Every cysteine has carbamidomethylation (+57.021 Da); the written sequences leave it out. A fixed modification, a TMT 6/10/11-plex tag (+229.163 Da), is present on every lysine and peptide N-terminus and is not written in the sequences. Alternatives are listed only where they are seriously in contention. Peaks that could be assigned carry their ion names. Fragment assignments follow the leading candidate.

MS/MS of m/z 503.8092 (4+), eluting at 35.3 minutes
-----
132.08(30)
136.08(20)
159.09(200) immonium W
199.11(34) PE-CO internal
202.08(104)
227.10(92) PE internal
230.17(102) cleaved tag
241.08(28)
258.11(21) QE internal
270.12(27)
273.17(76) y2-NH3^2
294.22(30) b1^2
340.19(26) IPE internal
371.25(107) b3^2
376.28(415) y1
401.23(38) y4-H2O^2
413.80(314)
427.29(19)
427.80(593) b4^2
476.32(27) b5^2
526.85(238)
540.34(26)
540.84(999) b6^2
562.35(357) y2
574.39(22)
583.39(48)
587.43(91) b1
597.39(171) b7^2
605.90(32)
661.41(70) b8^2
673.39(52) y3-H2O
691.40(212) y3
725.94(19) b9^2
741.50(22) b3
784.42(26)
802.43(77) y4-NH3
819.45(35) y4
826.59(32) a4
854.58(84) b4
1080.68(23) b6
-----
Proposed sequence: KPGIPELQEWK
Chance of being right: 0.99
Elemental formula: C86[13C]12H157N18[15N]3O23; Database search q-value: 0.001; Stretches of unproven order: P2-G3

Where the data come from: Taxonomy: Chryseobacterium sp. P567. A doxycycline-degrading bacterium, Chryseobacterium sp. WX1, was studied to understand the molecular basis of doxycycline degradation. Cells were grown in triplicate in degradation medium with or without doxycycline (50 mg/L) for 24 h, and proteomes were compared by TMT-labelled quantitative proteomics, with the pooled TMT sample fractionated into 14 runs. Experimental condition: strain: WX1; material: cells; time: 24 h; medium: doxycycline degradation medium. The peptides result from digestion with trypsin. Instrument = Orbitrap Exploris 480; fragmentation = HCD.